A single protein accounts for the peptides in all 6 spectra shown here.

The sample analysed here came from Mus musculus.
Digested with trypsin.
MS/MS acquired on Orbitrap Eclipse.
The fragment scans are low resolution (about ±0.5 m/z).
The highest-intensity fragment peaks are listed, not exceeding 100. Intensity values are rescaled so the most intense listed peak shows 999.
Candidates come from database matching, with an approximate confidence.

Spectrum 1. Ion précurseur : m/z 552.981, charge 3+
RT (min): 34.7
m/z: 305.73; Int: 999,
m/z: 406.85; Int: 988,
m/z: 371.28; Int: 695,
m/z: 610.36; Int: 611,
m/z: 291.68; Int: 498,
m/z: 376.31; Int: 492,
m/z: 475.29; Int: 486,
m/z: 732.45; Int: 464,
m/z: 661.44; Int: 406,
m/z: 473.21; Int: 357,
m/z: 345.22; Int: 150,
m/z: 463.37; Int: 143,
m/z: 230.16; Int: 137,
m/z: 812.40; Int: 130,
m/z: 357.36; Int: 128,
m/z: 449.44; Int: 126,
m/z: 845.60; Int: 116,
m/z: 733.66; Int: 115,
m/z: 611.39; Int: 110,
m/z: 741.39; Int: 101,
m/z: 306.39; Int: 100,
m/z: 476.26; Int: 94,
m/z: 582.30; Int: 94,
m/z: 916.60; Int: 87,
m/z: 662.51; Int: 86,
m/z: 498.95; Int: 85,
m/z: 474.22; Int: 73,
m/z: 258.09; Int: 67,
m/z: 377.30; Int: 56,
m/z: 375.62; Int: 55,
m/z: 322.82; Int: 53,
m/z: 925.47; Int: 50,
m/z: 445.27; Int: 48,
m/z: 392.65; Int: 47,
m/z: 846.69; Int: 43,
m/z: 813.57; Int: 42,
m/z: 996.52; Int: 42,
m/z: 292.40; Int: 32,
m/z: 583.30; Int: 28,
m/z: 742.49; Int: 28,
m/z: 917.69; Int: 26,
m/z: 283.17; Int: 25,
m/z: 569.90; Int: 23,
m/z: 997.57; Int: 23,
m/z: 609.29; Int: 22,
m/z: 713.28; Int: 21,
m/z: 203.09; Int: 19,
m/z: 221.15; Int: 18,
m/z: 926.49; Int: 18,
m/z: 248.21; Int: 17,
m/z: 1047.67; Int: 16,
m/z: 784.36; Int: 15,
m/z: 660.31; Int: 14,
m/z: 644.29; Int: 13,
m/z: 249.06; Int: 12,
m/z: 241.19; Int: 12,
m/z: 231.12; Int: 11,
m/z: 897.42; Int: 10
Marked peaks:
mz,ion
376.31,y(1)
475.29,y(2)
661.44,y(3)
732.45,y(4)
845.60,y(5)
916.60,y(6)
1047.67,y(7)
345.22,b(1)
473.21,b(2)
610.36,b(3)
305.73,b(3)(2+)
741.39,b(4)
371.28,b(4)(2+)
812.40,b(5)
406.85,b(5)(2+)
925.47,b(6)
463.37,b(6)(2+)
996.52,b(7)
498.95,b(7)(2+)
445.27,a(2)
582.30,a(3)
377.30,y(1)+i
474.22,b(2)+i
476.26,y(2)+i
611.39,b(3)+i
662.51,y(3)+i
742.49,b(4)+i
813.57,b(5)+i
846.69,y(5)+i
917.69,y(6)+i
926.49,b(6)+i
997.57,b(7)+i
Interpretation: [TMT6plex]-DQHMAIAWVK[TMT6plex] (high)

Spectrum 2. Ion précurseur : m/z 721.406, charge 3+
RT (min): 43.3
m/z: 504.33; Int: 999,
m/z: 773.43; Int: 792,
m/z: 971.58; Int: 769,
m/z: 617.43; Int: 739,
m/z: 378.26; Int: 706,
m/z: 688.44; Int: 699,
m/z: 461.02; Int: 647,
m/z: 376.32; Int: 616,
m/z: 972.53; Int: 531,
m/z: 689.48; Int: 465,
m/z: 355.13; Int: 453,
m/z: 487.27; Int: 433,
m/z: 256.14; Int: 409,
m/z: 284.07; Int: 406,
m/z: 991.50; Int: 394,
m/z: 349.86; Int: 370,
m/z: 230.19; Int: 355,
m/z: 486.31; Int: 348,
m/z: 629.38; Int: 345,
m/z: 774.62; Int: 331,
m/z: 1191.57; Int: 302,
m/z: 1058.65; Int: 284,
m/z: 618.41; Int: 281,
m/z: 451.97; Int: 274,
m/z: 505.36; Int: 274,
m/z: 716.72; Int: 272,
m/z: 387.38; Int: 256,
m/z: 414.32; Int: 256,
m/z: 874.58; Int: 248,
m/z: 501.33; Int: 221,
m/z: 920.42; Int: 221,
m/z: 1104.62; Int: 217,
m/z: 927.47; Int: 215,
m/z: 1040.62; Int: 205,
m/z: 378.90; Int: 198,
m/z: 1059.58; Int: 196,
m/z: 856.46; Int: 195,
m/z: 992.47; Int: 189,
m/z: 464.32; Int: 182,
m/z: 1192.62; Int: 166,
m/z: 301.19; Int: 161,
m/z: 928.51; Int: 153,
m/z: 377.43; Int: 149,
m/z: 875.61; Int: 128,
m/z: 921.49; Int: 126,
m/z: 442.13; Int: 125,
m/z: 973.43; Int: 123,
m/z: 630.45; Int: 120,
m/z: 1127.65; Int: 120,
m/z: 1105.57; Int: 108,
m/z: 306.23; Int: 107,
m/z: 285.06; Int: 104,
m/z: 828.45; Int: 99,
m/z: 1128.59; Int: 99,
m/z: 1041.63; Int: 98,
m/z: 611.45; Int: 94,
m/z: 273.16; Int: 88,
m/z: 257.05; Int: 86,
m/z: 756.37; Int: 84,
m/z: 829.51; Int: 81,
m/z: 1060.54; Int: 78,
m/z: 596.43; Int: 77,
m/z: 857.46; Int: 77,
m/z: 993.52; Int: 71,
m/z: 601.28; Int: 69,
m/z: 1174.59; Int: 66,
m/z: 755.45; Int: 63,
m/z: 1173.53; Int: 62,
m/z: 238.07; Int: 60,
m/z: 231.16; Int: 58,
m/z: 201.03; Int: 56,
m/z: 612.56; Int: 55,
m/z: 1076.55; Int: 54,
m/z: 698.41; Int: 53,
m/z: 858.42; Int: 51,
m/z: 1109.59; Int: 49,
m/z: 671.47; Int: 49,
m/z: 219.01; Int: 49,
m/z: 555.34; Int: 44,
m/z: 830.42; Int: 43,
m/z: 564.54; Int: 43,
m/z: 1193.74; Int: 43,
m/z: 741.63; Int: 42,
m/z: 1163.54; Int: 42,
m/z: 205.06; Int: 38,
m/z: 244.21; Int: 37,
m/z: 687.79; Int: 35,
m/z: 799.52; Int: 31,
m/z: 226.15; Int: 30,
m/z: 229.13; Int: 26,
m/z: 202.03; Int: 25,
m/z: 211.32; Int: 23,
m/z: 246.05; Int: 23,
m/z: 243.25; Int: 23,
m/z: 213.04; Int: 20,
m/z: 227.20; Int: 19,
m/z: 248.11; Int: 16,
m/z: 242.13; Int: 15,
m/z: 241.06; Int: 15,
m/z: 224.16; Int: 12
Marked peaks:
mz,ion
376.32,y(1)
504.33,y(2)
617.43,y(3)
688.44,y(4)
874.58,y(5)
971.58,y(6)
1058.65,y(7)
301.19,b(1)
414.32,b(2)
501.33,b(3)
629.38,b(4)
387.38,b(6)(2+)
920.42,b(7)
991.50,b(8)
1104.62,b(9)
1191.57,b(10)
596.43,b(10)(2+)
671.47,y(4)-NH3
856.46,y(5)-H2O
1040.62,y(7)-H2O
611.45,b(4)-H2O
698.41,b(5)-H2O
755.45,b(6)-H2O
756.37,b(6)-NH3
1174.59,b(10)-NH3
273.16,a(1)
486.31,y(2)-H2O or y(6)(2+)
487.27,b(8)-H2O(2+) or y(2)-NH3
773.43,b(6) or b(13)(2+)
377.43,y(1)+i
505.36,y(2)+i
618.41,y(3)+i
630.45,b(4)+i
875.61,y(5)+i
921.49,b(7)+i
972.53,y(6)+i
992.47,b(8)+i
1059.58,y(7)+i
1105.57,b(9)+i
1192.62,b(10)+i
Interpretation: [TMT6plex]-AISQSGM[Oxidation]ALSPWAIQK[TMT6plex] (high)

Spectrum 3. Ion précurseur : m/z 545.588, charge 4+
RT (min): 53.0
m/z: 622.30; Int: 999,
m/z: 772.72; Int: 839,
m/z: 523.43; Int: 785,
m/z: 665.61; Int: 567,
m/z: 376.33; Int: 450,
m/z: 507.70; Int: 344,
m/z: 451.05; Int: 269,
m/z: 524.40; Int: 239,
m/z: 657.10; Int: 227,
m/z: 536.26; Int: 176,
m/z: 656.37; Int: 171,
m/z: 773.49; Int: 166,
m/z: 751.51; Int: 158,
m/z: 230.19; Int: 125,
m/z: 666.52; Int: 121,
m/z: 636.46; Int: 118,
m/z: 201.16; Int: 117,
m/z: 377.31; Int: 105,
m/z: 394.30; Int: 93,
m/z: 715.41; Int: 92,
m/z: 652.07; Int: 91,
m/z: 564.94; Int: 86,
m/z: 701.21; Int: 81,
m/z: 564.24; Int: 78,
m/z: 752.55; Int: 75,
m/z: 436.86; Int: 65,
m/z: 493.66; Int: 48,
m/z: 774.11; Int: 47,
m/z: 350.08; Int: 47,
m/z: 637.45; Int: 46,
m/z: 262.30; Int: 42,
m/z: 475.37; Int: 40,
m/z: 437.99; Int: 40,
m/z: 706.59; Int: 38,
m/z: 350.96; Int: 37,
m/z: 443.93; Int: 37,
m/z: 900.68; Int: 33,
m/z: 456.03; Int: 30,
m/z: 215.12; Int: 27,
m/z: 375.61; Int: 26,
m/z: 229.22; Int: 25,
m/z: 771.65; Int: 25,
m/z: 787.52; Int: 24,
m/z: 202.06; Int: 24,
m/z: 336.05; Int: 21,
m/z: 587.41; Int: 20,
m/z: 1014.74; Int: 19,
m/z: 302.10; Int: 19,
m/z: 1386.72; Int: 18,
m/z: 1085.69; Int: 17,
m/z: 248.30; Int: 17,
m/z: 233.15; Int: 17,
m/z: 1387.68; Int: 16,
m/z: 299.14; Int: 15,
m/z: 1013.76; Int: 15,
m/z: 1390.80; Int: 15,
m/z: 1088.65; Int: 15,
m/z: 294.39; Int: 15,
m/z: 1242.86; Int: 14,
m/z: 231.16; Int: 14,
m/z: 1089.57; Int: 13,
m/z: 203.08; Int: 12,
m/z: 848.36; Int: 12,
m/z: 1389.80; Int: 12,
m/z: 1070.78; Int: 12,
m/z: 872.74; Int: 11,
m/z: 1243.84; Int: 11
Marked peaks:
mz,ion
376.33,y(1)
523.43,y(2)
262.30,y(2)(2+)
636.46,y(3)
751.51,y(4)
787.52,b(3)
394.30,b(3)(2+)
900.68,b(4)
451.05,b(4)(2+)
507.70,b(5)(2+)
536.26,b(6)(2+)
1242.86,b(8)
622.30,b(8)(2+)
665.61,b(9)(2+)
715.41,b(10)(2+)
772.72,b(11)(2+)
656.37,b(9)-H2O(2+)
377.31,y(1)+i
524.40,y(2)+i
637.45,y(3)+i
752.55,y(4)+i
1243.84,b(8)+i
Interpretation: [TMT6plex]-K[TMT6plex]LSLLGGDSVDIFK[TMT6plex] (high)

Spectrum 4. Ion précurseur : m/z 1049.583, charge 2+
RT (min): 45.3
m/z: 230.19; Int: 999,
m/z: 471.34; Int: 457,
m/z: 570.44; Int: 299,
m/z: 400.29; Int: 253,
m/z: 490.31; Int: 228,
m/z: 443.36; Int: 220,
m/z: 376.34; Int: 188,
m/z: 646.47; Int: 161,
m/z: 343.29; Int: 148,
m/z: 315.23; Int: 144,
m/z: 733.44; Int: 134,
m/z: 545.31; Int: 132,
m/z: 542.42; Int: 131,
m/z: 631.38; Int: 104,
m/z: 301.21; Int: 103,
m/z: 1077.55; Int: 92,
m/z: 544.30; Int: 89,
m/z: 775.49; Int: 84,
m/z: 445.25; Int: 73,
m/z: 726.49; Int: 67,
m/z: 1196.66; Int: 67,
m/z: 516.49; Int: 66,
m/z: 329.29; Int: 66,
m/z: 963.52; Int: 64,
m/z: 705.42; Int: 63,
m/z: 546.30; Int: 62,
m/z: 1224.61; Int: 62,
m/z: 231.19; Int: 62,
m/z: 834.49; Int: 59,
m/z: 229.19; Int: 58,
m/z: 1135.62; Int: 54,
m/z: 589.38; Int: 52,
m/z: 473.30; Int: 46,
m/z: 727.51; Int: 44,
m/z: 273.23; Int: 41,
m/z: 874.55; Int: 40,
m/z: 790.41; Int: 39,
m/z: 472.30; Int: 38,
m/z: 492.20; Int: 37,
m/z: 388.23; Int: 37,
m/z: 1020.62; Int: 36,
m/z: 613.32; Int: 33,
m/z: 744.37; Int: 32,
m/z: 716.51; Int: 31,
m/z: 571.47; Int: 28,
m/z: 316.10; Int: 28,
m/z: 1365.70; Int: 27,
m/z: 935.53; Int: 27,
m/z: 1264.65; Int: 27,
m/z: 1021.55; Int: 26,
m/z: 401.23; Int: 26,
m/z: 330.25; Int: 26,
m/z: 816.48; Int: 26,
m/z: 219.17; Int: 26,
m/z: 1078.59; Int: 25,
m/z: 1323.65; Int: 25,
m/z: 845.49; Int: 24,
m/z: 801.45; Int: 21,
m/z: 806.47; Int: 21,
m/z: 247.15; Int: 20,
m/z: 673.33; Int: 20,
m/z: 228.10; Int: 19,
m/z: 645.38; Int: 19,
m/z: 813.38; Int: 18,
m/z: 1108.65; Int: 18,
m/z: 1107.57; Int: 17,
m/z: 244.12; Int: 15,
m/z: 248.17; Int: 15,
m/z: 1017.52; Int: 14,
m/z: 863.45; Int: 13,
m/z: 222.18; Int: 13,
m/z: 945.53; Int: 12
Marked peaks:
mz,ion
376.34,y(1)
490.31,y(2)
589.38,y(3)
646.47,y(4)
775.49,y(5)
874.55,y(6)
1135.62,y(9)
1264.65,y(10)
1365.70,y(11)
343.29,b(1)
400.29,b(2)
471.34,b(3)
570.44,b(4)
733.44,b(5)
834.49,b(6)
963.52,b(7)
1020.62,b(8)
1077.55,b(9)
1224.61,b(10)
1323.65,b(11)
473.30,y(2)-NH3
816.48,b(6)-H2O
945.53,b(7)-H2O
315.23,a(1)
443.36,a(3)
542.42,a(4)
705.42,a(5)
806.47,a(6)
935.53,a(7)
1196.66,a(10)
401.23,b(2)+i
Interpretation: [TMT6plex]-LGAVYTEGGFVEGVNK[TMT6plex] (high)

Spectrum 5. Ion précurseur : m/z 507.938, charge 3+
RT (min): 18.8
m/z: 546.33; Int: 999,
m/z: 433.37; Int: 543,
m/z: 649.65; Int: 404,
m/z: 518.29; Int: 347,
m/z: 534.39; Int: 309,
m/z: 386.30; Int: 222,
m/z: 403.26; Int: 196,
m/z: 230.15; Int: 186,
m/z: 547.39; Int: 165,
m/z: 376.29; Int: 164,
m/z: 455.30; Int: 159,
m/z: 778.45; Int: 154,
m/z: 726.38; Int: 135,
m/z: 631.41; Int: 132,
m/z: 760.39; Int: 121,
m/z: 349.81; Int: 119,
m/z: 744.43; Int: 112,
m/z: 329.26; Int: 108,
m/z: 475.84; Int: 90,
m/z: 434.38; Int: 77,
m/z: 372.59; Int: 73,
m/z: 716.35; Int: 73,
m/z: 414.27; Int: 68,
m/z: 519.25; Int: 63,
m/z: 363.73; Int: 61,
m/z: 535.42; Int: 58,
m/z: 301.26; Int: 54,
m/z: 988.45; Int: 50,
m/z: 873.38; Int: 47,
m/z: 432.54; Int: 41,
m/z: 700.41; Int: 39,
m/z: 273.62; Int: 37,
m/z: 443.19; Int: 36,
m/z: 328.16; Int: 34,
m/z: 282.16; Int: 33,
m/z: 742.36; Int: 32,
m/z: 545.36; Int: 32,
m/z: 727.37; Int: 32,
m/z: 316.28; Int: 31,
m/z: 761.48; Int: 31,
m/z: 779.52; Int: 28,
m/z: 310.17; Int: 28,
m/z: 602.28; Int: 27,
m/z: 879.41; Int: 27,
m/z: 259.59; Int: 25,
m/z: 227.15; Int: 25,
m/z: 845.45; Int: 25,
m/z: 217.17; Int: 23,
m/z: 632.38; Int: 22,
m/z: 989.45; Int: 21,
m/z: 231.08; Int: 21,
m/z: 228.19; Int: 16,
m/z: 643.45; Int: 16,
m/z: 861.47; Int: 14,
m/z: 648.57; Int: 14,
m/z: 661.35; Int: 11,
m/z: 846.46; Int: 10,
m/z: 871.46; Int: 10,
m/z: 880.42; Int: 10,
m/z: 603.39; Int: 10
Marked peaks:
mz,ion
376.29,y(1)
433.37,y(2)
217.17,y(2)(2+)
534.39,y(3)
649.65,y(4)
778.45,y(5)
879.41,y(6)
329.26,b(1)
386.30,b(2)
546.33,b(3)
643.45,b(4)
744.43,b(5)
873.38,b(6)
988.45,b(7)
545.36,b(8)(2+)
631.41,y(4)-H2O
726.38,b(5)-H2O
363.73,b(5)-H2O(2+)
301.26,a(1)
518.29,a(3)
434.38,y(2)+i
535.42,y(3)+i
547.39,b(3)+i
727.37,b(5)-H2O+i
779.52,y(5)+i
880.42,y(6)+i
989.45,b(7)+i
Interpretation: [TMT6plex]-VGC[Carbamidomethyl]PTEDTGK[TMT6plex] (high)

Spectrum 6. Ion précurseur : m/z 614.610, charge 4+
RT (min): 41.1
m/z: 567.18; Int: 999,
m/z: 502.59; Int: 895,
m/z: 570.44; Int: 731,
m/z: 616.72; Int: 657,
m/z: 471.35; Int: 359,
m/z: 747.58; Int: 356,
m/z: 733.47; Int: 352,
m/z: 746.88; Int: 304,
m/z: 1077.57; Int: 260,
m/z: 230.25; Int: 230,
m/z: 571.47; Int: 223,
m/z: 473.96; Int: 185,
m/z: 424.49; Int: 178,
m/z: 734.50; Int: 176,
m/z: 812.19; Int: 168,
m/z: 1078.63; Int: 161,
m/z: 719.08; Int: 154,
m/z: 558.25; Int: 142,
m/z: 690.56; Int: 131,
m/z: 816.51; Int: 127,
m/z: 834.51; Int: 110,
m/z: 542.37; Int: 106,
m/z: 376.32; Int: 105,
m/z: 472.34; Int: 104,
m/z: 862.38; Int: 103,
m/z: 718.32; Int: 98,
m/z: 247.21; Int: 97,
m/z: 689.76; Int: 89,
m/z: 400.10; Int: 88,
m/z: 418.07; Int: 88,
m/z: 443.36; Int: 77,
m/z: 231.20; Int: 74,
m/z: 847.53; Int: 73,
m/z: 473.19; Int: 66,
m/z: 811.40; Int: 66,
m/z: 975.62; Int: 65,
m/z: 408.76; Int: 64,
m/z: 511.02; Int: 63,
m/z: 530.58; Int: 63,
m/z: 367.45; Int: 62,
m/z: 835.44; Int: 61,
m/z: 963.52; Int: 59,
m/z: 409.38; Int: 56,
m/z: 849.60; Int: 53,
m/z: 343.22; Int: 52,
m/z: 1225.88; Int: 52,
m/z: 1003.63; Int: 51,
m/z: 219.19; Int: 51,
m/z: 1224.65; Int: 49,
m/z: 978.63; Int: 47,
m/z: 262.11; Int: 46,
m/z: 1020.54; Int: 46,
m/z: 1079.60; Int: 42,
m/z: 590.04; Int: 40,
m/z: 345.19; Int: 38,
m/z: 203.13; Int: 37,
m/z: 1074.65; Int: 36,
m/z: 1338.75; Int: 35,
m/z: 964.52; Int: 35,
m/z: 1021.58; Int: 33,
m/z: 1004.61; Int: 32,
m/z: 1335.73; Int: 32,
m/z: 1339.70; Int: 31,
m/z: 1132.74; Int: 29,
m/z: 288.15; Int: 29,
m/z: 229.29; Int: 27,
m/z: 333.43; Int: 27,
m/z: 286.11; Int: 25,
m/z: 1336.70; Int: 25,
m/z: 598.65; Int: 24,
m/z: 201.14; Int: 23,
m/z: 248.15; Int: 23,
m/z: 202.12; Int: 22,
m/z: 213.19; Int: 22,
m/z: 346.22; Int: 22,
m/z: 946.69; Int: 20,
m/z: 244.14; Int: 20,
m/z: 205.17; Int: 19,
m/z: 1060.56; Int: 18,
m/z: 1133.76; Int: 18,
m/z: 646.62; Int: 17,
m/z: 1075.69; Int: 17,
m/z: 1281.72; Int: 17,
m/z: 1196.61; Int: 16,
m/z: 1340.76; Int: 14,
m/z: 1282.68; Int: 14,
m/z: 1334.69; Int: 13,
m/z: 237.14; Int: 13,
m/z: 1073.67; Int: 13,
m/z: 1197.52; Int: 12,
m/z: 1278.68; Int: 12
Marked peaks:
mz,ion
376.32,y(1)
847.53,y(3)
424.49,y(3)(2+)
946.69,y(4)
1003.63,y(5)
502.59,y(5)(2+)
1132.74,y(6)
567.18,y(6)(2+)
616.72,y(7)(2+)
689.76,y(8)(2+)
746.88,y(10)(2+)
811.40,y(11)(2+)
343.22,b(1)
471.35,b(3)
570.44,b(4)
834.51,b(6)
418.07,b(6)(2+)
963.52,b(7)
1020.54,b(8)
1077.57,b(9)
1224.65,b(10)
816.51,b(6)-H2O
443.36,a(3)
542.37,a(4)
718.32,y(9)(2+) or b(12)-H2O(2+)
733.47,b(5) or y(2)
862.38,y(12)(2+) or b(15)(2+)
472.34,b(3)+i
571.47,b(4)+i
835.44,b(6)+i
964.52,b(7)+i
1004.61,y(5)+i
1021.58,b(8)+i
1078.63,b(9)+i
1133.76,y(6)+i
Interpretation: [TMT6plex]-LGAVYTEGGFVEGVNK[TMT6plex]K[TMT6plex] (high)

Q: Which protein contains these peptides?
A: Bile salt-activated lipase (Cel, Q64285).

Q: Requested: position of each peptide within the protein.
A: LGAVYTEGGFVEGVNK (23-38), LGAVYTEGGFVEGVNKK (23-39), KLSLLGGDSVDIFK (39-52), DQHMAIAWVK (186-195), AISQSGMALSPWAIQK (236-251), VGCPTEDTGK (264-273).

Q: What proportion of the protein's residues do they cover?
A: Out of 599 residues, 66; that is 11%.